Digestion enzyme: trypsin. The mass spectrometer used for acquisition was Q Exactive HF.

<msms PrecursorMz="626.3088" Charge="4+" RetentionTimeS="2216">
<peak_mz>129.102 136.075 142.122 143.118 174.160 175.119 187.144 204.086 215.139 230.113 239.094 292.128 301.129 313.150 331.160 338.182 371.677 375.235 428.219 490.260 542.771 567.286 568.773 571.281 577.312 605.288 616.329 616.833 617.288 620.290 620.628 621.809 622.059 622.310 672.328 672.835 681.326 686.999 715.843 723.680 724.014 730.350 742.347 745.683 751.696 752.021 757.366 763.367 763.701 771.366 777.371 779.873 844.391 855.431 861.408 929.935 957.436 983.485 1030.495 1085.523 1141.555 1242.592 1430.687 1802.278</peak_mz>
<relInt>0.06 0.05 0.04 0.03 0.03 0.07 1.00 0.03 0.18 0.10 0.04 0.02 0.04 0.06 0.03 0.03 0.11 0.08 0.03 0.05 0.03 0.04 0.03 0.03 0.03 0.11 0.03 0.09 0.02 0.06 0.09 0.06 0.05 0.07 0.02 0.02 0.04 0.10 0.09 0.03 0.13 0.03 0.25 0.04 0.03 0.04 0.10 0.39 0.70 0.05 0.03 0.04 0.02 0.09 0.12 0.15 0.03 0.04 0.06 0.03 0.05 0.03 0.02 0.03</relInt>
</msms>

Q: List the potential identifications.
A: {"TITQTVHYQSTTGTQLHDDTVR": 0.99}

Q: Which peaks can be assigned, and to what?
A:
Imm-Y: 136.075
y1: 175.119
a2: 187.144
b2: 215.139
internal TQ: 230.113
internal YQ: 292.128
internal HY: 301.129
internal TQT-H2O: 313.150
internal TQT: 331.160
internal TVH: 338.182
y6^2+: 371.677
y3: 375.235
y7^2+: 428.219
y4: 490.260
y9^2+: 542.771
y10^2+: 571.281
y5: 605.288
y16^3+: 620.290
y16^3+ M+1: 620.628
y11^2+: 621.809
prec-NH3^4+: 622.059
prec-NH3^4+ M+1: 622.310
y12^2+: 672.328
y12^2+ M+1: 672.835
y18^3+: 686.999
y13^2+: 715.843
y6: 742.347
y20^3+: 763.367
y20^3+ M+1: 763.701
y14-NH3^2+: 771.366
y14^2+: 779.873
y7: 855.431
y15^2+: 861.408
y16^2+: 929.935
y8: 983.485
y19-NH3^2+: 1085.523
y10: 1141.555
y11: 1242.592
y13: 1430.687